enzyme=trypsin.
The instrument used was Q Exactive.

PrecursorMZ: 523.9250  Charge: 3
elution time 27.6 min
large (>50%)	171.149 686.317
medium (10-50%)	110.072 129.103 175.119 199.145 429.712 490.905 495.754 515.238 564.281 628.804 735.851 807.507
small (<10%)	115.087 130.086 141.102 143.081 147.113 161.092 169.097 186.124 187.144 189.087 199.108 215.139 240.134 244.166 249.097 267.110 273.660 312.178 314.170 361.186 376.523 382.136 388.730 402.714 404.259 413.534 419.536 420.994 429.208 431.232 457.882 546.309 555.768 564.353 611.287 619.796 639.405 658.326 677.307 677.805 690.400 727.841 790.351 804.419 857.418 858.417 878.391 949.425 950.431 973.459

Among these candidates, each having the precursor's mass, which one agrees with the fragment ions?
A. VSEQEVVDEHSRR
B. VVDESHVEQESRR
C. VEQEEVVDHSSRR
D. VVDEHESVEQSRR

D, i.e. VVDEHESVEQSRR. Matched b and y ions stand at 2 for A, 7 for B, 2 for C and 11 for D.

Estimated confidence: high
Fragment ions:
686.32 y11 2+
171.15 a2
735.85 y12 2+
628.80 y10 2+
564.28 y9 2+
175.12 y1
199.15 b2
495.75 y8 2+
110.07 immonium H
490.91 y12 3+
431.23 y7 2+
677.81 y11-NH3 2+
457.88 y11 3+
619.80 y10-H2O 2+
267.11 internal EH
677.31 y11-H2O 2+
555.77 y9-NH3 2+
382.14 internal DEH
658.33 y5-NH3
546.31 y4
249.10 internal EH-H2O
419.54 y10 3+
314.17 b3
273.66 y4 2+